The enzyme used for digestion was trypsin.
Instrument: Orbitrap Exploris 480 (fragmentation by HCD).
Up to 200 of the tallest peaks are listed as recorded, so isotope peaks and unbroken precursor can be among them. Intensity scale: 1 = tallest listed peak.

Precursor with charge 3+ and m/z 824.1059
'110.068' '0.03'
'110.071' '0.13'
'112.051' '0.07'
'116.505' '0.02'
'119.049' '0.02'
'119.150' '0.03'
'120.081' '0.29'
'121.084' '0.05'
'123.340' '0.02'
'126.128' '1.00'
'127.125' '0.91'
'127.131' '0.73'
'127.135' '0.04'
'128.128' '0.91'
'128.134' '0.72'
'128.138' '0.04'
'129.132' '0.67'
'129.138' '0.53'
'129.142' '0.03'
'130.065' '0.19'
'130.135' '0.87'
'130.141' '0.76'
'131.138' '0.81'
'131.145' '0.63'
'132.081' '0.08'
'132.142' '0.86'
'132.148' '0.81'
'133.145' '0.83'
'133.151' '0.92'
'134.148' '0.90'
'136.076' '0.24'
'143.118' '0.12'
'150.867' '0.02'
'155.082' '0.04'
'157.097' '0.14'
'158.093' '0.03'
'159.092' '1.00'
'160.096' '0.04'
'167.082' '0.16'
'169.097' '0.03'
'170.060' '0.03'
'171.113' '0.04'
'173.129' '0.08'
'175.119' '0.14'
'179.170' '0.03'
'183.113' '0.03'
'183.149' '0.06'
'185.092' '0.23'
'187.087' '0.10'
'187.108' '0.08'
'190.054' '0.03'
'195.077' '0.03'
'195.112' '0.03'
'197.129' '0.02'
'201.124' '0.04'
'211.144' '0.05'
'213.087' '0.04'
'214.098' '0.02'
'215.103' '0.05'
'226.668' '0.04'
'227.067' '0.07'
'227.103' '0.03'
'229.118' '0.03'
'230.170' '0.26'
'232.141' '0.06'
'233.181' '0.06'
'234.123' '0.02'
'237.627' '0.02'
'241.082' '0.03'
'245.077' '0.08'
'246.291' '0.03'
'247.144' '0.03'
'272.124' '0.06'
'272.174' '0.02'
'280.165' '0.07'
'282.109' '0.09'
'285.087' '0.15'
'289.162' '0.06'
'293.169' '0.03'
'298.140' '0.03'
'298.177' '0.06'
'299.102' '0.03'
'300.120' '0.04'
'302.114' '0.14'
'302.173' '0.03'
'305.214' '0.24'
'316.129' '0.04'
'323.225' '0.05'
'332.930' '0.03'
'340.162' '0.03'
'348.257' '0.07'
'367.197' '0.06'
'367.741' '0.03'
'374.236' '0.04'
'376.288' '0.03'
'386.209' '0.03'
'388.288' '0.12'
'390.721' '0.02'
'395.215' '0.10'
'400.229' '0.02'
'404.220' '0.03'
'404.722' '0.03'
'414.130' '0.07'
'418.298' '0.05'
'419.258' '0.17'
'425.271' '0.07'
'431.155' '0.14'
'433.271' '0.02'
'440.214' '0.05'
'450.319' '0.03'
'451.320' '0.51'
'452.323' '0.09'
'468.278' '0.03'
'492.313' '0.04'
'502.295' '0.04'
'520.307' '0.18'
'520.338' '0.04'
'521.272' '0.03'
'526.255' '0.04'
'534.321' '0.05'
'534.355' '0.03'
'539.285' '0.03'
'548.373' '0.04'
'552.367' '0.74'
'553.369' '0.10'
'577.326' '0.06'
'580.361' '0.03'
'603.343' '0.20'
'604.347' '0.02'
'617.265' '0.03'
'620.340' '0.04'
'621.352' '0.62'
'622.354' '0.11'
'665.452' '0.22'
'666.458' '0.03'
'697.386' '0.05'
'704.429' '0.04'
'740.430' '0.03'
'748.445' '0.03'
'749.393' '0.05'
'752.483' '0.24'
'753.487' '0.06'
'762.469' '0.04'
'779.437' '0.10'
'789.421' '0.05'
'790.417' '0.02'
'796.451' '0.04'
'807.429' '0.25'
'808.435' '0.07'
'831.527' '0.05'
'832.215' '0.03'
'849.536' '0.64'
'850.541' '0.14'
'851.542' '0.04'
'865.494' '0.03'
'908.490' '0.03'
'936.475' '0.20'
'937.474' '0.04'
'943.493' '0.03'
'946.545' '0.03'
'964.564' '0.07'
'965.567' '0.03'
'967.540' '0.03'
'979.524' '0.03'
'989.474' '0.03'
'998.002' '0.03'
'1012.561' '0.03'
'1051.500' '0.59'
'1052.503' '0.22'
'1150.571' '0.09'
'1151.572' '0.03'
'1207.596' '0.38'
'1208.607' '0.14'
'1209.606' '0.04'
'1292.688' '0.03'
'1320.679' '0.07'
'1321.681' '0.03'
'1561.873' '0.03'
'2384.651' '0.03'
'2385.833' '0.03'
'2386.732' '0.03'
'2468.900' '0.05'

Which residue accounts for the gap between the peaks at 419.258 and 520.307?
The spacing of 101.049 matches threonine (T), whose residue mass is 101.048.

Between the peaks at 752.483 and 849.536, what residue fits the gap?
Measured gap 97.053 versus residue mass 97.053: a match to proline (P).

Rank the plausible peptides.
[TMTpro]-NTTWEDVGLWDPSLTK[TMTpro] - 99%

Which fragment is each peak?
451.320 is y1 +K[TMTpro]; 552.367 is y2 +T; 665.452 is y3 +L; 752.483 is y4 +S; 849.536 is y5 +P; 425.271 is y5^2+; 964.564 is y6 +D; 419.258 is b1 +[TMTpro]-N; 520.307 is b2 +T; 621.352 is b3 +T; 807.429 is b4 +W; 936.475 is b5 +E; 1051.500 is b6 +D; 1150.571 is b7 +V; 1207.596 is b8 +G; 1320.679 is b9 +L; 534.355 is y2-18; 367.741 is y4-18^2+; 831.527 is y5-18; 946.545 is y6-18; 502.295 is b2-18; 603.343 is b3-18; 789.421 is b4-18; 492.313 is a2; 779.437 is a4; 1292.688 is a9; 143.118 is int. GL-28; 157.097 is int. VG; 167.082 is int. PS-18; 171.113 is int. GL; 173.129 is int. SL-28; 183.113 is int. SL-18; 185.092 is int. PS; 187.108 is int. DV-28; 201.124 is int. SL; 213.087 is int. DP; 215.103 is int. DV; 227.067 is int. ED-18; 245.077 is int. ED; 272.124 is int. DVG; 280.165 is int. PSL-18; 282.109 is int. DPS-18; 298.177 is int. PSL; 300.120 is int. DPS; 302.114 is int. WD; 302.173 is int. SLT; 316.129 is int. WE; 431.155 is int. WED; 159.092 is imm(W); 305.214 is tag ion; 126.128 is tag reporter; 127.125 is tag reporter; 127.131 is tag reporter; 127.135 is tag reporter; 128.128 is tag reporter; 128.134 is tag reporter; 128.138 is tag reporter; 129.132 is tag reporter; 129.138 is tag reporter; 129.142 is tag reporter; 130.135 is tag reporter; 130.141 is tag reporter; 131.138 is tag reporter; 131.145 is tag reporter; 132.142 is tag reporter; 132.148 is tag reporter; 133.145 is tag reporter; 133.151 is tag reporter; 134.148 is tag reporter; 160.096 is imm(W) isotope; 452.323 is y1 isotope; 553.369 is y2 isotope; 604.347 is b3-18 isotope; 622.354 is b3 isotope; 666.458 is y3 isotope; 753.487 is y4 isotope; 790.417 is b4-18 isotope; 808.435 is b4 isotope; 850.541 is y5 isotope; 851.542 is y5 2nd isotope; 937.474 is b5 isotope; 965.567 is y6 isotope; 1052.503 is b6 isotope; 1151.572 is b7 isotope; 1208.607 is b8 isotope; 1209.606 is b8 2nd isotope; 1321.681 is b9 isotope

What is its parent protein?
Activity-dependent neuroprotector homeobox protein (ADNP, Q9H2P0), residues 50 to 65.